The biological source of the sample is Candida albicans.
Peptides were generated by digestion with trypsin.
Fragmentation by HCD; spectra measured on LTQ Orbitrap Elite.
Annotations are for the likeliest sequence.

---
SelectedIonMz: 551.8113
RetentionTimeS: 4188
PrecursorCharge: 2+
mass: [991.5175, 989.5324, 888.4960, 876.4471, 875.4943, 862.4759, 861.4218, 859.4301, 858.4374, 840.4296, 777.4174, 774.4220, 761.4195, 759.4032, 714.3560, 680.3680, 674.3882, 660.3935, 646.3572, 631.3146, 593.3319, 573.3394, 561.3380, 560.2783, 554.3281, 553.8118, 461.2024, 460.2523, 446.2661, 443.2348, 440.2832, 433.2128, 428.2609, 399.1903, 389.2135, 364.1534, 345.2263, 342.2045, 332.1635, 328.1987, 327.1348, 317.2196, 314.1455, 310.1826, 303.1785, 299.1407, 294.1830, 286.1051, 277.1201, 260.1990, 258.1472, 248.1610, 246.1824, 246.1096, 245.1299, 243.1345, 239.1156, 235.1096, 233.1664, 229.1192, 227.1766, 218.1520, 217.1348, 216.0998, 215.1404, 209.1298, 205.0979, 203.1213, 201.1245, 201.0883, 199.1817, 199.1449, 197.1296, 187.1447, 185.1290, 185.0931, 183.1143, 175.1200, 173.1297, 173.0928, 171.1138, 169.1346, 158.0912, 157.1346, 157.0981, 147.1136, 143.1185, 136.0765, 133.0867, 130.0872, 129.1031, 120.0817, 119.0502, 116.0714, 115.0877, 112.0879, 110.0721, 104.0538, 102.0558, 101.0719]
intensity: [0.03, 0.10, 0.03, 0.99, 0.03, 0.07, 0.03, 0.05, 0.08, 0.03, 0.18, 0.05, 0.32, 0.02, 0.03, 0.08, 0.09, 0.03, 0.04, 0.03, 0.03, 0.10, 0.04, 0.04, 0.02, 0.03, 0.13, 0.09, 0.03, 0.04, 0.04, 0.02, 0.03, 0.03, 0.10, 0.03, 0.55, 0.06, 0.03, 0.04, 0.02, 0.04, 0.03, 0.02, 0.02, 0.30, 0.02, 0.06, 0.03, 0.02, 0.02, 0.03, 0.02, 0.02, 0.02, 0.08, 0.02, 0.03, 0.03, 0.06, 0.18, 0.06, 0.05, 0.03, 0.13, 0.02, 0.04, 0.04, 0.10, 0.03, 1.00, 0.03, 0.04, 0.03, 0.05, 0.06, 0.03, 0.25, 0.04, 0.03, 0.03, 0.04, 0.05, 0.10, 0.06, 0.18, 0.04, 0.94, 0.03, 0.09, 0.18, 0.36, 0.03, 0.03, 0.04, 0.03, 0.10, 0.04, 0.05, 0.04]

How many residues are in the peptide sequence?
Residue count: 10.

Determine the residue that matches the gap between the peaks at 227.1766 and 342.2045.
A gap of 115.0279 fits aspartate (D), residue mass 115.0269.

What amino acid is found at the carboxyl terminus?
Arginine, written R.

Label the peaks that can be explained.
175.1200 (y1 +R); 345.2263 (y3 +GI); 460.2523 (y4 +D); 573.3394 (y5 +I); 674.3882 (y6 +T); 761.4195 (y7 +S); 876.4471 (y8 +D); 989.5324 (y9 +I); 227.1766 (b2 +LI); 342.2045 (b3 +D); 158.0912 (y1-NH3); 328.1987 (y3-NH3); 858.4374 (y8-H2O); 199.1817 (a2); 143.1185 (GI-CO internal); 171.1138 (GI internal); 187.1447 (TI-CO internal); 197.1296 (TI-H2O internal); 201.1245 (ID-CO internal); 215.1404 (TI internal); 229.1192 (ID internal); 112.0879 (immonium R-NH3)

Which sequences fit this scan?
LIDSTIDGIR (99%)

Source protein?
Mitochondrial import inner membrane translocase subunit TIM23 (TIM23, Q59YG5), residues 158 to 167.